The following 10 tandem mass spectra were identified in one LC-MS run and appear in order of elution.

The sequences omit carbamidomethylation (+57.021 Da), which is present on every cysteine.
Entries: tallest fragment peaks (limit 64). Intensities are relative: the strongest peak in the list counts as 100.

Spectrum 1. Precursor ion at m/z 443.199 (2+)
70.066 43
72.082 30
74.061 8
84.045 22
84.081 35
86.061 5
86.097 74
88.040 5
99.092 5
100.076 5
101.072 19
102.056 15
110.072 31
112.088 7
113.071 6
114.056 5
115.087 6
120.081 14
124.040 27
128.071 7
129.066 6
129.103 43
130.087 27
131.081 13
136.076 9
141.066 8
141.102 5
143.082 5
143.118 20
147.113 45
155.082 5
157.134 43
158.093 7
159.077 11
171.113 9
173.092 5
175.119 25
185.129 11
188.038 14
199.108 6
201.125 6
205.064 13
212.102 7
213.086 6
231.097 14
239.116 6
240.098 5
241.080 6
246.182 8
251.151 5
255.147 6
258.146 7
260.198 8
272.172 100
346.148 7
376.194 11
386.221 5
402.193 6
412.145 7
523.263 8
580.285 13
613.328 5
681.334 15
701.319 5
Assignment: GM[Oxidation]TGFGSGR [probable]
Modifications: oxidation on M2; Bond coverage: 5 of 8; Protein: Protein unc-87 (unc-87, P37806)
What each peak is: Imm-T at 74.061, Imm-R-NH3 at 112.088, Imm-F at 120.081, b2-CH4SO at 141.066, y1-NH3 at 158.093, y1 at 175.119, b2 at 205.064, y4 at 376.194, y5 at 523.263, y6 at 580.285, y7 at 681.334

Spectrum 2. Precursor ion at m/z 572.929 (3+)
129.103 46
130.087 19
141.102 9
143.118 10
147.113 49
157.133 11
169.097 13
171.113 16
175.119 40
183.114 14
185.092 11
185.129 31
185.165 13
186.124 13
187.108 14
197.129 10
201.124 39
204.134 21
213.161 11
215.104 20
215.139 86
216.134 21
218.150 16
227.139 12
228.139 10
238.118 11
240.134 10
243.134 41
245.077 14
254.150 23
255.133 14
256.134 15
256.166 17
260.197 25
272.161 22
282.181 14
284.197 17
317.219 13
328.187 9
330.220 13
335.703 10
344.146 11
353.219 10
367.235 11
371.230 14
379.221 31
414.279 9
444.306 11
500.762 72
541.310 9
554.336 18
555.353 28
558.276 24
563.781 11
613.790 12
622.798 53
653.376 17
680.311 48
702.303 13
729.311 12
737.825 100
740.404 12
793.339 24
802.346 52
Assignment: LEDDEDNESPEIRR [confident]
Modifications: none; Bond coverage: 10 of 13; Protein: SURF6 homolog gldi-11 (gldi-11, Q23525)
What each peak is: y1 at 175.119, int(SP) at 185.092, a2 at 215.139, b2 at 243.134, int(ED) at 245.077, y5 2+ at 335.703, y6 2+ at 379.221, y3 at 444.306, y8 2+ at 500.762, y9 2+ at 558.276, y10-H2O 2+ at 613.790, y10 2+ at 622.798, y5-NH3 at 653.376, y11 2+ at 680.311, y12-NH3 2+ at 729.311, y12 2+ at 737.825, y6-NH3 at 740.404, y13-H2O 2+ at 793.339, y13 2+ at 802.346

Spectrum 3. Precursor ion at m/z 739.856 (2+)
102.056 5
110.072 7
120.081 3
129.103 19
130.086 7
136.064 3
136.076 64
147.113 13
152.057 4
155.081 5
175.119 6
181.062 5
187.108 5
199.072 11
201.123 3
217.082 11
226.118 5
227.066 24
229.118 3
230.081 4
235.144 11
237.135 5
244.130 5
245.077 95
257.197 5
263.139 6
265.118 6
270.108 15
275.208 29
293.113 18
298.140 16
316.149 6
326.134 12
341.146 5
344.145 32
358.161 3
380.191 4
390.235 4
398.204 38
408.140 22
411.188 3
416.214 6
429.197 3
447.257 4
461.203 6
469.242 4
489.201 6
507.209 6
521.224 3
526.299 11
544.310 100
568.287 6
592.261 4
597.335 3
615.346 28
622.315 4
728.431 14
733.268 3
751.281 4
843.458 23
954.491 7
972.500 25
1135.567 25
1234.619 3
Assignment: EDVYEDLAPGDKK [confident]
Modifications: none; Bond coverage: 11 of 12; Protein: Lipoprotein (C17F3.1, O44946)
What each peak is: a1 at 102.056, y1-H2O at 129.103, y1-NH3 at 130.086, Imm-Y at 136.076, y1 at 147.113, int(PG) at 155.081, int(DL-CO) at 201.123, a2 at 217.082, int(APG) at 226.118, b2-H2O at 227.066, int(DL) at 229.118, int(VY-CO) at 235.144, int(DK) at 244.130, b2 at 245.077, y2-H2O at 257.197, int(VY) at 263.139, int(YE-CO) at 265.118, int(PGD) at 270.108, y2 at 275.208, int(YE) at 293.113, a3 at 316.149, b3-H2O at 326.134, int(APGD) at 341.146, b3 at 344.145, int(EDL) at 358.161, y3 at 390.235, int(PGDK) at 398.204, int(YED) at 408.140, int(EDLA) at 429.197, y4 at 447.257, b4-H2O at 489.201, b4 at 507.209, int(YEDL) at 521.224, y5-H2O at 526.299, y5 at 544.310, y10 2+ at 568.287, y6-H2O at 597.335, y6 at 615.346, y7 at 728.431, b6-H2O at 733.268, b6 at 751.281, y8 at 843.458, y9-H2O at 954.491, y9 at 972.500, y10 at 1135.567

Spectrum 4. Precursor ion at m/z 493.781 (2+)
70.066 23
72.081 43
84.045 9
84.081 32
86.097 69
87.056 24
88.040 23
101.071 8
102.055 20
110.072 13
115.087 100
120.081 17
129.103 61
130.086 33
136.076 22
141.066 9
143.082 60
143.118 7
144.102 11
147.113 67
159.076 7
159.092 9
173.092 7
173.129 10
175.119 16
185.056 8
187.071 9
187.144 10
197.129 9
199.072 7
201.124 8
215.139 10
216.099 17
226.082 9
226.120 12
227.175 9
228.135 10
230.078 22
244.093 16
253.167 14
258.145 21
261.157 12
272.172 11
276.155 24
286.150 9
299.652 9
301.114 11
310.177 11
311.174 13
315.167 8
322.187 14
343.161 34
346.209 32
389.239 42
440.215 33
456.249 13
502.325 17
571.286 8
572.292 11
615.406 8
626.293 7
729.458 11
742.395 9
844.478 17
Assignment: AADNLILEK [confident]
Modifications: none; Bond coverage: 7 of 8; Protein: Small ribosomal subunit protein uS15m (mrps-15, Q9NAP9)
What each peak is: Imm-E-H2O at 84.045, Imm-K-NH3 at 84.081, Imm-L/I at 86.097, Imm-N at 87.056, Imm-D at 88.040, Imm-E at 102.055, a2 at 115.087, y1-H2O at 129.103, y1-NH3 at 130.086, b2 at 143.082, y1 at 147.113, y2-H2O at 258.145, y2 at 276.155, int(ADN) at 301.114, int(DNL) at 343.161, y3 at 389.239, int(DNLI) at 456.249, y4 at 502.325, y5 at 615.406, y6 at 729.458, y7 at 844.478

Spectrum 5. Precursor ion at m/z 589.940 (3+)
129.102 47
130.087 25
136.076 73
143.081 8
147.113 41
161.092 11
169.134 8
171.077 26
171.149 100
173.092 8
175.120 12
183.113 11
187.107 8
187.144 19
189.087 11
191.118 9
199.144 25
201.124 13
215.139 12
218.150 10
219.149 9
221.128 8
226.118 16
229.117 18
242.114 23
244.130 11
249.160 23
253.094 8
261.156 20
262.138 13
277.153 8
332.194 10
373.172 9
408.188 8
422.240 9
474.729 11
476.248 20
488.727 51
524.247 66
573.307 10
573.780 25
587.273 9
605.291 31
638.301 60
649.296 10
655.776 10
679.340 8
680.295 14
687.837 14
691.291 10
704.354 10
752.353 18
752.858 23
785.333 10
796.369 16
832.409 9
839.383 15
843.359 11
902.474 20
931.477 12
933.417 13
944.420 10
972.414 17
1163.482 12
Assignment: VVSTAFDDHFMQQDK [confident]
Modifications: none; Bond coverage: 9 of 14; Protein: Dynein heavy chain, cytoplasmic (dhc-1, Q19020)
What each peak is: y1-H2O at 129.102, y1-NH3 at 130.087, y1 at 147.113, a2 at 171.149, b2 at 199.144, y2-H2O at 244.130, y2 at 262.138, y3-NH3 at 373.172, y5 at 649.296, y10 2+ at 655.776, y11 2+ at 691.291, y13 2+ at 785.333, y6 at 796.369, y7 at 933.417, y9 at 1163.482

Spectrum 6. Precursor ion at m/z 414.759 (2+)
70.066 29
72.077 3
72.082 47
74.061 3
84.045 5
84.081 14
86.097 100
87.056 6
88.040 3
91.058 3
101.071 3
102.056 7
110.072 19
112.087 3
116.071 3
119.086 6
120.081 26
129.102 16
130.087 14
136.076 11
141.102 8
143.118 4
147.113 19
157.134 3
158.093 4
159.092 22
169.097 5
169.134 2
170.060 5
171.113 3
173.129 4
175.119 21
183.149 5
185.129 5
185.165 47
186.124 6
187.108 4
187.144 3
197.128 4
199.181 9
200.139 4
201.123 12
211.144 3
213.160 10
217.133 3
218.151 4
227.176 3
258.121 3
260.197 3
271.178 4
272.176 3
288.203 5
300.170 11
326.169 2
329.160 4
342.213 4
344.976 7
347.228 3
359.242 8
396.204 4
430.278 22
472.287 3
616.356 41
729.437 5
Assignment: VLWAAIR [confident]
Modifications: none; Bond coverage: 6 of 6; Protein: GDP-Man:Man(3)GlcNAc(2)-PP-Dol alpha-1,2-mannosyltransferase (algn-11, P53993)
What each peak is: Imm-V at 72.082, Imm-L/I at 86.097, Imm-R-NH3 at 112.087, int(AI-CO) at 157.134, y1-NH3 at 158.093, Imm-W at 159.092, y1 at 175.119, int(AI) at 185.129, a2 at 185.165, b2 at 213.160, y2-NH3 at 271.178, y2 at 288.203, y5-NH3 2+ at 300.170, int(WAA) at 329.160, y3-NH3 at 342.213, y3 at 359.242, y4 at 430.278, y5 at 616.356, y6 at 729.437

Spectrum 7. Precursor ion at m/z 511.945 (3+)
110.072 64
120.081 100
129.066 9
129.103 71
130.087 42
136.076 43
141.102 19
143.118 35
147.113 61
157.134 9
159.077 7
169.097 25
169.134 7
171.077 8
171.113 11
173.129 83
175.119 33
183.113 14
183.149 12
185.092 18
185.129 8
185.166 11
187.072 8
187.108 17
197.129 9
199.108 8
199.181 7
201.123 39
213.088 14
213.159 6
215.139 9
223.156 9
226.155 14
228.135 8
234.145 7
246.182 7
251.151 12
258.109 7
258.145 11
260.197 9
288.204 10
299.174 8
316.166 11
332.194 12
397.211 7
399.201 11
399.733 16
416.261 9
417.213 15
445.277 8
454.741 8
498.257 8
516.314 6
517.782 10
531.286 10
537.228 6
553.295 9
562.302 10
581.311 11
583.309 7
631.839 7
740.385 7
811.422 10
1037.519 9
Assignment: SLAPKYDEAADLLK [probable]
Modifications: none; Bond coverage: 6 of 13; Protein: Protein disulfide-isomerase 1 (pdi-1, Q17967)
What each peak is: y1-H2O at 129.103, y1-NH3 at 130.087, Imm-Y at 136.076, y1 at 147.113, a2 at 173.129, b2-H2O at 183.113, b2 at 201.123, int(AAD) at 258.109, y2 at 260.197, y10 2+ at 583.309, y11 2+ at 631.839, y9 at 1037.519

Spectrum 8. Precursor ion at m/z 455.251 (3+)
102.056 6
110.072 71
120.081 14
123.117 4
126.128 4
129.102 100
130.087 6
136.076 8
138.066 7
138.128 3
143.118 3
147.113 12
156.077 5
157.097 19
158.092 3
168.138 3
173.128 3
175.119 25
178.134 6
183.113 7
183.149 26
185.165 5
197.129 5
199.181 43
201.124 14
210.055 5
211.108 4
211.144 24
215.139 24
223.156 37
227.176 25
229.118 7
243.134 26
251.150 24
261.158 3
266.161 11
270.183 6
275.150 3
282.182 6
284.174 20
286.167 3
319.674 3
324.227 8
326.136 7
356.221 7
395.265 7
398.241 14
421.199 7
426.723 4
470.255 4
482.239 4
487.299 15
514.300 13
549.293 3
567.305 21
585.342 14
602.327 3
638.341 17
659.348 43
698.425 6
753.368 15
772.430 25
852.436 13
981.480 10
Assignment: GVILEVDAPWHK [confident]
Modifications: none; Bond coverage: 10 of 11; Protein: D-aspartate oxidase 2 (ddo-2, Q19564)
What each peak is: Imm-E at 102.056, Imm-H at 110.072, a2 at 129.102, y1-NH3 at 130.087, y1 at 147.113, b2 at 157.097, y2-H2O at 266.161, b3 at 270.183, y2 at 284.174, y5 2+ at 319.674, int(ILE) at 356.221, int(PWH) at 421.199, y7 2+ at 426.723, y3 at 470.255, y8-H2O 2+ at 482.239, y4-H2O at 549.293, y4 at 567.305, y5 at 638.341, y6 at 753.368, y7 at 852.436, y8 at 981.480

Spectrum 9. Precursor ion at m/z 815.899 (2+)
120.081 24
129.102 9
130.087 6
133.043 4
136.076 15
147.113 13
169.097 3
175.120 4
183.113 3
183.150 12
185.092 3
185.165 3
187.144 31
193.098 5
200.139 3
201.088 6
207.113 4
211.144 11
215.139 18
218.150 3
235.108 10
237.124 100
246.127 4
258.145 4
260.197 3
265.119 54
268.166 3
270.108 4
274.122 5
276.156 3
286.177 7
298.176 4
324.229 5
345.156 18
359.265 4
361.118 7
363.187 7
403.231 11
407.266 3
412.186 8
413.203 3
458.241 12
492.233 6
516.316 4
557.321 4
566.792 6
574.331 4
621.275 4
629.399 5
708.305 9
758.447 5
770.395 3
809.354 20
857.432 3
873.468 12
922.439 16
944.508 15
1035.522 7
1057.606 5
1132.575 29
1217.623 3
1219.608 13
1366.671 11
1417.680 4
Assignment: TYFSPLLTSEESEK [confident]
Modifications: none; Bond coverage: 12 of 13; Protein: Nematode polyprotein allergen related, post-translationnally cleaved, the diverse 14.5 kDa cleavage products bind lipids and retinol (164.6 kD) (Npa-1) (npa-1, G5EF32)
What each peak is: Imm-F at 120.081, y1-H2O at 129.102, y1-NH3 at 130.087, Imm-Y at 136.076, y1 at 147.113, int(PL-CO) at 183.150, int(SP) at 185.092, int(FS-CO) at 207.113, int(PL) at 211.144, int(FS) at 235.108, a2 at 237.124, y2-H2O at 258.145, b2 at 265.119, y2 at 276.156, int(SPL) at 298.176, int(PLL) at 324.229, y3 at 363.187, b3 at 412.186, y4 at 492.233, y10 2+ at 566.792, y5 at 621.275, y6 at 708.305, y7 at 809.354, y8 at 922.439, y9 at 1035.522, y10 at 1132.575, y11 at 1219.608, y12 at 1366.671
Looks chimeric with: TIAECLADELINAAK [z=2] - b2 at 215.139, y2 at 218.150, b3 at 286.177, y4 at 403.231, y5 at 516.316, y6 at 629.399, y7 at 758.447, y8 at 873.468, y9 at 944.508, y11 at 1217.623

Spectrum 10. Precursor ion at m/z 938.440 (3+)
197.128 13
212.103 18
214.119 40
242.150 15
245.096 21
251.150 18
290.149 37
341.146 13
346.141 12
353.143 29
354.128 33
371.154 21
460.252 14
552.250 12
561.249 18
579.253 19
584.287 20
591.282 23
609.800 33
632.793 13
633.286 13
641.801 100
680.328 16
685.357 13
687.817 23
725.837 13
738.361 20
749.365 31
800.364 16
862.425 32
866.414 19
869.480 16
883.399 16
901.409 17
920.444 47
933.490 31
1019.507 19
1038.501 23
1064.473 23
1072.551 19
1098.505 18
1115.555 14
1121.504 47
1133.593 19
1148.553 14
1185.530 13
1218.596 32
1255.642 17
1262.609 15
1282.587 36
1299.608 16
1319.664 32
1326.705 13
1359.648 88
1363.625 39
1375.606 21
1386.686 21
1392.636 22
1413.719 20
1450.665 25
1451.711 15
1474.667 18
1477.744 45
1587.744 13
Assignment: HISVM[Oxidation]SETYGLEPAPM[Oxidation]TAQMFGNAAK [confident]
Modifications: oxidation on M5 and oxidation on M16; Bond coverage: 13 of 25; Protein: Non-specific lipid-transfer protein-like 2 (daf-22, G5EDP2)
What each peak is: b2 at 251.150, int(PM[Oxidation]T) at 346.141, y5 at 460.252, b10-H2O 2+ at 552.250, b10 2+ at 561.249, b5 at 584.287, y12-CH4SO 2+ at 609.800, y12-H2O 2+ at 632.793, y12-NH3 2+ at 633.286, y12 2+ at 641.801, y14 2+ at 725.837, y7 at 738.361, b7 at 800.364, y8 at 866.414, b8-H2O at 883.399, b8 at 901.409, y9-NH3 at 920.444, y10 at 1038.501, b9 at 1064.473, b10 at 1121.504, y11 at 1185.530, y12-CH4SO at 1218.596, y12 at 1282.587, b12 at 1363.625, y14-CH4SO at 1386.686, y14 at 1450.665

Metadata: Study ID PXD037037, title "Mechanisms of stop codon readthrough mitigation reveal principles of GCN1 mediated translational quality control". Species in the dataset: Caenorhabditis elegans and Homo sapiens. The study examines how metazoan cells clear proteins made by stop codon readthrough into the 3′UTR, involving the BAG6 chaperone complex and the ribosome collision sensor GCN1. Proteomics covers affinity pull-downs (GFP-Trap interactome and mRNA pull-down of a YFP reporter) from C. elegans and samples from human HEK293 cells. Proteins were subjected to digestion with trypsin. Recorded with HCD fragmentation (instrument: Q Exactive HF).